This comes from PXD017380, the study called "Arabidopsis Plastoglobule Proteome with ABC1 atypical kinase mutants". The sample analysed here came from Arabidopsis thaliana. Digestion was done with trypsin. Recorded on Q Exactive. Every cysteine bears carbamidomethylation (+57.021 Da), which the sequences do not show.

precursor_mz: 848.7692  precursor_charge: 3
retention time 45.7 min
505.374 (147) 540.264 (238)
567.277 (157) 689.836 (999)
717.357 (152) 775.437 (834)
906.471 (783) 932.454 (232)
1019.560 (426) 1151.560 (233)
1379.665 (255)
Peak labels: b10^2+ at 540.264, b11-NH3^2+ at 567.277, b13^2+ at 689.836, b7 at 717.357, y9 at 775.437, y10 at 906.471, b9 at 932.454, y11 at 1019.560
Rank 1: TPGEKGFTNFALDFLMGGVSAAVSK
Estimated probability: 90%
Calculated mass: 2543.2730 Da
Matched intensity: 86%
Bond coverage: 7 of 24
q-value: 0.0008
Measured neutral mass: 2543.286 Da